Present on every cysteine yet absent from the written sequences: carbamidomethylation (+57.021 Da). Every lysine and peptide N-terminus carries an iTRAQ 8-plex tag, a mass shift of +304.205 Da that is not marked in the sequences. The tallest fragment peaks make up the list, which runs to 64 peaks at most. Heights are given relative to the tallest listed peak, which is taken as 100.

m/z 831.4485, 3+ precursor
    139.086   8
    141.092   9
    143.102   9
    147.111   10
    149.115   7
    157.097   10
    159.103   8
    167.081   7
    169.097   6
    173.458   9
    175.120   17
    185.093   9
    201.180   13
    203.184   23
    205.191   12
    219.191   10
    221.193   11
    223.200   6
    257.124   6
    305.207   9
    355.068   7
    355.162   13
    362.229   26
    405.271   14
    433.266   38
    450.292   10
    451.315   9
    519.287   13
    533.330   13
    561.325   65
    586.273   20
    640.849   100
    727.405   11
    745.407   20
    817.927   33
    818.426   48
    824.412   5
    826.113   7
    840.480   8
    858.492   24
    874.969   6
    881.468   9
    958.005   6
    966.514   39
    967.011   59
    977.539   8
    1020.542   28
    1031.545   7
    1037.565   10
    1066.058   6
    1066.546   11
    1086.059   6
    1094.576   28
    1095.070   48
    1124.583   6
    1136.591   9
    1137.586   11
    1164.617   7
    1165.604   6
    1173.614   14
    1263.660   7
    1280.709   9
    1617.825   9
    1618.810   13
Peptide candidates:
* GAQPSIPAADGSVPVVRPCPGR 0.90
Modifications: only the fixed ones
Molecular formula: C100[13C]7H178N33[15N]O32S
Theoretical neutral mass: 2491.3272 Da
Error: -1.4 ppm
Bonds covered: 9 of 21
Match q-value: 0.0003
Stretches of unproven order: P4-S5, P7-D10, G11-V13, P14-R17, P18-G21
Ions assigned: 157.097 is internal PS-28, 167.081 is internal PS-18, 169.097 is internal PA, 175.120 is y1, 185.093 is internal PS, 355.162 is internal PAAD, 362.229 is b1, 405.271 is a2, 433.266 is b2, 519.287 is y9^2, 533.330 is a3, 561.325 is b3, 586.273 is y5, 640.849 is y12^2, 727.405 is b5-18, 745.407 is b5, 817.927 is y16^2, 818.426 is y16^2+i, 824.412 is y7-17, 840.480 is b6-18, 858.492 is b6, 958.005 is y19-17^2, 966.514 is y19^2, 967.011 is y19^2+i, 1020.542 is y9-17, 1037.565 is y9, 1066.058 is y21^2, 1263.660 is y12-17, 1280.709 is y12, 1617.825 is y16-17

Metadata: Sample origin: Sus scrofa domesticus. The sample: run type: fraction series; strain: Duroc x Landrace x Large White crossbred; material: longissimus dorsi skeletal muscle; multiplexed diets: control (1.31% lysine), lysine deficiency (0.83% lysine), lysine rescue, pooled reference; fraction: 8. Peptides were produced with trypsin as the protease. Precursors were fragmented using HCD; instrument: Orbitrap Fusion.